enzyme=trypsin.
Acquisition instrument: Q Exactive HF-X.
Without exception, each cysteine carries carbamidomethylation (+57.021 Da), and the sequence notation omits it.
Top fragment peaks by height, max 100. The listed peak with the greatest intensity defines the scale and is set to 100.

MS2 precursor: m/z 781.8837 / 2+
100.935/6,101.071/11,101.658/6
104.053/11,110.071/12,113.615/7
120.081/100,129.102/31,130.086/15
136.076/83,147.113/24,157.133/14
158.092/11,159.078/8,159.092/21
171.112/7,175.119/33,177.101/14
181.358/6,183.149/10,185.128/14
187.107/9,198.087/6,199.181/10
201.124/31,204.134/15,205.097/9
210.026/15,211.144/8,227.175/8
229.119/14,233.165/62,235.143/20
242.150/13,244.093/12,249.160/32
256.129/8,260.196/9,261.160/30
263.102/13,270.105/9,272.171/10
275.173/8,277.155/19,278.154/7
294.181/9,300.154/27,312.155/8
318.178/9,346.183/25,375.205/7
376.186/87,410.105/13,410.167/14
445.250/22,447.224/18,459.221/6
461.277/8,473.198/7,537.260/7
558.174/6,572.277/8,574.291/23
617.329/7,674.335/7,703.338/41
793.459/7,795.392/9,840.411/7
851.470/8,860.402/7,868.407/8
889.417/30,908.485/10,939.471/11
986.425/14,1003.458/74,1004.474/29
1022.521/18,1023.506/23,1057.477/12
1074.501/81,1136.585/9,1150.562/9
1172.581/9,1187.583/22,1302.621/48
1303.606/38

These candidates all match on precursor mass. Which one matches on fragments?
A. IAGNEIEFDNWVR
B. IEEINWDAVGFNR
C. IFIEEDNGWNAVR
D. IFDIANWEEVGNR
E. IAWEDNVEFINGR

D = IFDIANWEEVGNR. b and y ions matched in the spectrum: 3 for A, 1 for B, 3 for C, 12 for D and 3 for E.

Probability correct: 0.99
Fragment ions:
  120.081 immonium F
  157.133 internal IA-28
  158.092 y1-17
  159.092 immonium W
  175.119 y1
  185.128 internal IA
  201.124 internal DI-28
  229.119 internal DI
  233.165 a2
  261.160 b2
  263.102 internal FD
  300.154 internal DIA
  346.183 y3
  376.186 b3
  445.250 y4
  447.224 internal FDIA
  574.291 y5
  703.338 y6
  889.417 y7
  986.425 y8-17
  1003.458 y8
  1057.477 y9-17
  1074.501 y9
  1187.583 y10
  1302.621 y11